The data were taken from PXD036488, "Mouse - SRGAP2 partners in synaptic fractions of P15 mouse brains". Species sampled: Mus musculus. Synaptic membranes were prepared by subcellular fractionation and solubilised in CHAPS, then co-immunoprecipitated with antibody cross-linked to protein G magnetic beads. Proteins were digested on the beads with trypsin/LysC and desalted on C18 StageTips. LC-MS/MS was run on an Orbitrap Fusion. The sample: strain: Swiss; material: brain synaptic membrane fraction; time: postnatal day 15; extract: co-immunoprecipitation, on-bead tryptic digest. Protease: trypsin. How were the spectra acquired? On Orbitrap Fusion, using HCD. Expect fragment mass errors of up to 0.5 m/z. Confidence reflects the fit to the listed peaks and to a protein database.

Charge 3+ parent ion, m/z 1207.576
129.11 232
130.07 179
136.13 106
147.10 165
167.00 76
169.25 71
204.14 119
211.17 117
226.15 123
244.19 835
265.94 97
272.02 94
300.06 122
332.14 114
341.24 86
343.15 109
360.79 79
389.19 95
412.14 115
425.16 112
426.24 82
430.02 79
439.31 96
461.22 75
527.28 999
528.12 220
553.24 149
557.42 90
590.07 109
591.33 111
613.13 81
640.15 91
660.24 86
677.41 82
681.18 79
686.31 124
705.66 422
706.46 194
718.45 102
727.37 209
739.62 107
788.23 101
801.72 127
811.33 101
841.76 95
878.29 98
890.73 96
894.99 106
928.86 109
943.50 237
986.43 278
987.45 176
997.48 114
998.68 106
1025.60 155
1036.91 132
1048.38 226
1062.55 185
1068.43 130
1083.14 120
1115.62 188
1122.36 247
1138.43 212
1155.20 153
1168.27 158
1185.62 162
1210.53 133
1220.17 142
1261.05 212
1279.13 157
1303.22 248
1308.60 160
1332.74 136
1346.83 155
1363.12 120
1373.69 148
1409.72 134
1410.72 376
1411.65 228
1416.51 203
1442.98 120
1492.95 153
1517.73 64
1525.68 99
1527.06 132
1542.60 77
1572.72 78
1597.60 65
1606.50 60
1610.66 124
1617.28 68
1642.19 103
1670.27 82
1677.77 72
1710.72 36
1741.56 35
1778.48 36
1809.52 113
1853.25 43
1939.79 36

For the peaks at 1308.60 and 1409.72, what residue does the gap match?
The step is 101.12; threonine (T) has residue mass 101.05 and matches it.

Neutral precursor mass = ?
The calculation (m/z − 1.00728) × 3 returns 3619.706 Da.

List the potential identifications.
  HVIQIESAEDWTAEEATNADPQAQGAMSLPSVPK 0.99

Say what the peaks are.
147.10 (y1), 244.19 (y2), 343.15 (y3), 527.28 (y5), 727.37 (y7), 986.43 (y10), 1185.62 (y12), 1410.72 (y14), 1525.68 (y15), 1572.72 (y30²⁺), 591.33 (b5), 360.79 (b6²⁺), 1308.60 (b11), 1409.72 (b12), 1048.38 (b19²⁺), 1346.83 (b25²⁺), 129.11 (y1-H2O), 226.15 (y2-H2O), 997.48 (y20-H2O²⁺), 1363.12 (y26-H2O²⁺), 332.14 (b3-H2O), 461.22 (b4-NH3), 705.66 (b12²⁺ or y14²⁺), 528.12 (y5 iso1), 987.45 (y10 iso1), 1411.65 (y14 iso1)

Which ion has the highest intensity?
m/z 527.28: y5, the last 5 residues (PSVPK), charge 1+.